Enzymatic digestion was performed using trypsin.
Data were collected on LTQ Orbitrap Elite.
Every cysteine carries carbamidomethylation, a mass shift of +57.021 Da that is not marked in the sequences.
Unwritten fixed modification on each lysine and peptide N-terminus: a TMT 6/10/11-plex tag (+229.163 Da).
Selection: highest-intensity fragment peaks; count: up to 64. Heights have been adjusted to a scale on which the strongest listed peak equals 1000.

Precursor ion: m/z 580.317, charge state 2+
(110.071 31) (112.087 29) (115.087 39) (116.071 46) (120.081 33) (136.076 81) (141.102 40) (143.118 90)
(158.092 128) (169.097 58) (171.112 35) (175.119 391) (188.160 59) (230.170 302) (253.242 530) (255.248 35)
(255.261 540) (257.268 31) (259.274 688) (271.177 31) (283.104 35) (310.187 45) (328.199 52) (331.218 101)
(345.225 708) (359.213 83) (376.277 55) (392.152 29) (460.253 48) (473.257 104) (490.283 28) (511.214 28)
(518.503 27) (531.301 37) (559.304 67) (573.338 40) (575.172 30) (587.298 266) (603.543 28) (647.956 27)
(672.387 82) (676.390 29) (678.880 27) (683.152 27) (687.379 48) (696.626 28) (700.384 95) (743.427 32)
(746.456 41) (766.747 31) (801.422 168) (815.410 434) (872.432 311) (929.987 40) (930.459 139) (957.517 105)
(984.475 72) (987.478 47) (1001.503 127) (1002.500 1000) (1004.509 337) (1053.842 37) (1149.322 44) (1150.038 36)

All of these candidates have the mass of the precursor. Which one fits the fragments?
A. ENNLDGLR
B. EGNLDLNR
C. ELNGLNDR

ENNLDGLR, listed as A. Totals of matched b and y ions: 12 for A, 3 for B and 3 for C.

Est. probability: 0.99
Peak identities: 175.119 = y_1; 345.225 = y_3; 460.253 = y_4; 573.338 = y_5; 687.379 = y_6; 801.422 = y_7; 359.213 = b_1; 473.257 = b_2; 587.298 = b_3; 700.384 = b_4; 815.410 = b_5; 872.432 = b_6; 158.092 = y_1-NH3; 271.177 = y_2-NH3; 328.199 = y_3-NH3; 331.218 = a_1; 559.304 = a_3; 672.387 = a_4; 112.087 = imm. R-NH3; 230.170 = cleaved tag